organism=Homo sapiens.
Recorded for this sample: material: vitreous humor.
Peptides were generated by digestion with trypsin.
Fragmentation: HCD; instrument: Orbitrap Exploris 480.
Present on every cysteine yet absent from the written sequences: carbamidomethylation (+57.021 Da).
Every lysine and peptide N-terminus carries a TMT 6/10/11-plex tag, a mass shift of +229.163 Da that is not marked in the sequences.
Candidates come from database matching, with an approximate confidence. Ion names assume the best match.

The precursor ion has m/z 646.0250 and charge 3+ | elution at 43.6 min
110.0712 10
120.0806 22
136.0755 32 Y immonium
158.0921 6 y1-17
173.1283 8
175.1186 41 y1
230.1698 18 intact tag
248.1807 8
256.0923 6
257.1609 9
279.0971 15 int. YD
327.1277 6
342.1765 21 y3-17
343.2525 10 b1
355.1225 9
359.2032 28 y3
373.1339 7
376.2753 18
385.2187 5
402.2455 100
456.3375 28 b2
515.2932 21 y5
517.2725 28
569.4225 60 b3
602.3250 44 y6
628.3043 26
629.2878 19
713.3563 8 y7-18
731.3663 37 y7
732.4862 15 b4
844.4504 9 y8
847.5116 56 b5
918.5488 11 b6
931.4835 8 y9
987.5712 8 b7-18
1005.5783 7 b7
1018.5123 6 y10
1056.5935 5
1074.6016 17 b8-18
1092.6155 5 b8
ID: LLIYDASSLESGVPSR (confident, 99%)
Calculated monoisotopic mass: 1935.0516 Da | Mass error: +0.8 ppm | Protein: Immunoglobulin kappa variable 1D-13 (IGKV1D-13, A0A0B4J2D9) | Protein positions: 68-83 | Neutral mass: 1935.053 Da | Stretches of unproven order: G12-V13, P14-S15